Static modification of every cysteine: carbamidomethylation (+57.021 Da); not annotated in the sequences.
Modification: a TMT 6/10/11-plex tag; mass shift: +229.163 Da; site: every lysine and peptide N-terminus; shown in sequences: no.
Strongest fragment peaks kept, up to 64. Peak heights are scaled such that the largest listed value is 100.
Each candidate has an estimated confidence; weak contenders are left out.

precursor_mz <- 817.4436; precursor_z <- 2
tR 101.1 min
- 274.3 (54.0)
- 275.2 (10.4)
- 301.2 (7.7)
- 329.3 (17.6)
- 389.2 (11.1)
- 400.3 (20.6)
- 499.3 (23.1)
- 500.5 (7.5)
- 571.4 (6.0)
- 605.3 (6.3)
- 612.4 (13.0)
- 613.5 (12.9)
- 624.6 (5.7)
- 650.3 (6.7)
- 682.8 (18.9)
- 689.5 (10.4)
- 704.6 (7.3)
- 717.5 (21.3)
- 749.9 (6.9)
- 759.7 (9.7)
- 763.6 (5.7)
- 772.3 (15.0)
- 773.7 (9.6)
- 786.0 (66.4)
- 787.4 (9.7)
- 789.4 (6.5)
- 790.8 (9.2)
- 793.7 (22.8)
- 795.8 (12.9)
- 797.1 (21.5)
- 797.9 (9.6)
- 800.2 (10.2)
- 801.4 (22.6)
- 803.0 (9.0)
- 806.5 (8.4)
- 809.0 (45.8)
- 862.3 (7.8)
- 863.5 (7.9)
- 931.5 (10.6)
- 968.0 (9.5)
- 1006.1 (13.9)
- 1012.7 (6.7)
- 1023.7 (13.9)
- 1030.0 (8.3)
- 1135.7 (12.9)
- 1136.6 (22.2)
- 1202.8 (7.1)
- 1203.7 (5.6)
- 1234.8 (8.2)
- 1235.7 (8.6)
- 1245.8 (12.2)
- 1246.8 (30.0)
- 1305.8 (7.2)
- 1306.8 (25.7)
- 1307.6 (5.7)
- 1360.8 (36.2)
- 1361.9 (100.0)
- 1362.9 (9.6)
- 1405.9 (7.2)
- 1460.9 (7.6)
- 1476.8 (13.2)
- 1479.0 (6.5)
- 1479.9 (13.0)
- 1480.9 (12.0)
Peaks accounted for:
mz,ion
274.3,y2 +VR
389.2,y3 +D
605.3,y5 +TD
704.6,y6 +V
862.3,y8 +GT
1135.7,y10 +LC
1234.8,y11 +V
1305.8,y12 +A
329.3,b1 +V
400.3,b2 +A
499.3,b3 +V
612.4,b4 +L
772.3,b5 +C
1245.8,b10
1360.8,b11 +D
787.4,y7-H2O
301.2,a1
ID: VAVLCGTVTDDVR 99%
PTMs: only the fixed ones
Calculated monoisotopic mass: 1632.8708 Da
Bonds covered: 9 of 12
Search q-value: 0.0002
Taxon: Paratrimastix pyriformis

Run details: The sample analysed here came from Paratrimastix pyriformis. Sample details: material: cells; tmt channels: differential centrifugation subcellular fractions (LOPIT). Protease used: trypsin. The measurements used Orbitrap Fusion as the mass spectrometer and CID for fragmentation. Fragments were measured at unit resolution, so match them within 0.5 m/z.